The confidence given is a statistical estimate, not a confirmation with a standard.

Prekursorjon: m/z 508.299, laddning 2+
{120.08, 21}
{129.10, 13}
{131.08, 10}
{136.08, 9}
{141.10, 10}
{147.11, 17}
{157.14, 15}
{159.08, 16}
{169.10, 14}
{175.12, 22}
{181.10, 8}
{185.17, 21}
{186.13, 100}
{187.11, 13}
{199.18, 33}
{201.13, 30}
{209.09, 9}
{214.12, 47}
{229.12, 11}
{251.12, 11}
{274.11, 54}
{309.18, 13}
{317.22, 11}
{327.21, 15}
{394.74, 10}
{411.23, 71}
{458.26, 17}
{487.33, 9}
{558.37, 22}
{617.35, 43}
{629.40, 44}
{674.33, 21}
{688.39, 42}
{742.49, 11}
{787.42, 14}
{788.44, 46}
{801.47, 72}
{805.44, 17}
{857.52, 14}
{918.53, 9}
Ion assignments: 147.11: y1, 317.22: y3, 487.33: y5, 558.37: y6, 629.40: y7, 742.49: y8, 857.52: y9, 159.08: b2, 274.11: b3, 129.10: y1-H2O, 131.08: a2, 214.12: AAA internal, 327.21: IAAA internal
Plausible peptides:
#1 TGDIAAAVGLK (99%)
PTMs: none | Formula: C44H78N12O15 | Bonds covered: 7 of 10 | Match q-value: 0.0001 | Precursor neutral mass: 1014.583 Da | Residues whose order the peaks leave open: T1-G2, A7-V8, G9-L10

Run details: Enzyme used for proteolysis: trypsin. These are HCD spectra acquired on Orbitrap Fusion.